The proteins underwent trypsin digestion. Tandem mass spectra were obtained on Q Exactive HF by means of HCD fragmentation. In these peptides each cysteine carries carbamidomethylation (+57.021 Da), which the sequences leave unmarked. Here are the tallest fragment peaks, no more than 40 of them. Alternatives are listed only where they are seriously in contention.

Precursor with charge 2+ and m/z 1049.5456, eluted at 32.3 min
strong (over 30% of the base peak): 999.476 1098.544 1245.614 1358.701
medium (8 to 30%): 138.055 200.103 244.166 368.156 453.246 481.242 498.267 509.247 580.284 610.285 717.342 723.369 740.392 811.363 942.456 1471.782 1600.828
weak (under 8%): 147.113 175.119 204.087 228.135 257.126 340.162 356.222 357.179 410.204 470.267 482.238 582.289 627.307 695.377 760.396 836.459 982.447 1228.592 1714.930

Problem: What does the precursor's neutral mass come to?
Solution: 2097.077 Da, calculated as (m/z − 1.00728) × 2.

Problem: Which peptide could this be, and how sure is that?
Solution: GAAANLELIFVGPQHAGNYR, 0.99

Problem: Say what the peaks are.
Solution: {"175.119": "y1", "509.247": "y4", "580.284": "y5", "717.342": "y6", "942.456": "y8", "999.476": "y9", "1098.544": "y10", "1245.614": "y11", "1358.701": "y12", "1471.782": "y13", "1600.828": "y14", "200.103": "b3", "498.267": "b6", "627.307": "b7", "740.392": "b8", "982.447": "y9-NH3", "1228.592": "y11-NH3", "368.156": "b5-NH3", "481.242": "b6-NH3", "610.285": "b7-NH3", "723.369": "b8-NH3", "836.459": "b9-NH3", "228.135": "internal-NL", "257.126": "internal-AAN", "357.179": "internal-NLE"}

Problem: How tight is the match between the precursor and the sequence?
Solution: The calculated value is m/z 1049.5451, and the resulting error is +0.5 ppm.

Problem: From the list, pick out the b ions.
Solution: b3, b6, b7 and b8.

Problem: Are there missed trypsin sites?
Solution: Zero missed sites.

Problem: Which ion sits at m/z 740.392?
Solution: The peak at m/z 740.392 is assigned to b8, which represents the first 8 residues (GAAANLEL), charge 1+.